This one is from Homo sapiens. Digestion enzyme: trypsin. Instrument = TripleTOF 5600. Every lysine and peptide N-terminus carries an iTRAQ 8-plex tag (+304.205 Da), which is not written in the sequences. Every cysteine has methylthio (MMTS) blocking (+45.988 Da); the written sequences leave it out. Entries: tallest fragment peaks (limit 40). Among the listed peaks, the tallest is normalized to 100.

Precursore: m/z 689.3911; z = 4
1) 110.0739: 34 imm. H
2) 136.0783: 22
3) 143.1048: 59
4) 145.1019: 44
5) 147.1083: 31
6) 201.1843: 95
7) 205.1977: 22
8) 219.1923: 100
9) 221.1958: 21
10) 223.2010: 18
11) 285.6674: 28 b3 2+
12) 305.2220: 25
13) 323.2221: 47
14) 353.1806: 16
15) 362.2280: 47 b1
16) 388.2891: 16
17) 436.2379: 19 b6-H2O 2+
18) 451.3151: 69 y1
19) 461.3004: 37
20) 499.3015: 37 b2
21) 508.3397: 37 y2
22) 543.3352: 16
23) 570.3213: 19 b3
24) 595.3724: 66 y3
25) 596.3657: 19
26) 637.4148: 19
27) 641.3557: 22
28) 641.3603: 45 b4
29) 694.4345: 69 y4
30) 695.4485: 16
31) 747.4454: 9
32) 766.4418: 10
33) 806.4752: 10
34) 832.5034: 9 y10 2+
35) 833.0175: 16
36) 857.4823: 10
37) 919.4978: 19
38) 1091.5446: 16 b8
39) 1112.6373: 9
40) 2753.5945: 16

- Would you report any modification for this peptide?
  No, there is none to report.

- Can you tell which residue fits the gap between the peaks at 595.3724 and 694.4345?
  Difference 99.0621, in line with valine (V) (residue mass 99.0684).

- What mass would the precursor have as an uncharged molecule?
  In daltons, 2753.535, from (m/z − 1.00728) × 4.

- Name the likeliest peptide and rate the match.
  GHAAFTSDPKPTIEVSGK
Conf.: high, 99%

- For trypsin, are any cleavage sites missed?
  None present.

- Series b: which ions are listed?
  b1, b2, b3, b4 and b8.

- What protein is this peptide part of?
  Glutathione reductase, mitochondrial (GSR, P00390), residues 172 to 189.